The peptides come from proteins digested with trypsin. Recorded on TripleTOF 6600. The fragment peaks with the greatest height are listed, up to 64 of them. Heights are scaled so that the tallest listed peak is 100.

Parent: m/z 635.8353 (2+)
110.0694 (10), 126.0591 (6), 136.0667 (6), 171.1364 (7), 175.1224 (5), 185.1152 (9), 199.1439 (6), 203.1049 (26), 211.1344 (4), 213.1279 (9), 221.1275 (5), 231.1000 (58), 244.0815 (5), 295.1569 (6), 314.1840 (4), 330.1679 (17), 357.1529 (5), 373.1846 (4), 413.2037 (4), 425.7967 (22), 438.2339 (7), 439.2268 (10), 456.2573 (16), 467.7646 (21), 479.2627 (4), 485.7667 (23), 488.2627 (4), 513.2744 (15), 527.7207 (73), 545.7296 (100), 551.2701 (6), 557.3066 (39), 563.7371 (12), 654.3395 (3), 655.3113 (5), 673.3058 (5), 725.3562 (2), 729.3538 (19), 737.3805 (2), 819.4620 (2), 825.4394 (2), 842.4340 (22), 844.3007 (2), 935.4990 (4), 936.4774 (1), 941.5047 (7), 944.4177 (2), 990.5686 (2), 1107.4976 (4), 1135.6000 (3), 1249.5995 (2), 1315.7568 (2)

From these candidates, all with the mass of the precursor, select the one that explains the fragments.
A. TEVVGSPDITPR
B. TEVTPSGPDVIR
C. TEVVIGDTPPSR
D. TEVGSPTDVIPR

Option C.

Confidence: almost certain
Ions assigned: 175.1224 is y1, 203.1049 is a2, 231.1000 is b2, 330.1679 is b3, 413.2037 is y8-NH3++, 439.2268 is y4-NH3, 456.2573 is y4, 557.3066 is y5, 655.3113 is y6-NH3, 729.3538 is y7, 842.4340 is y8, 941.5047 is y9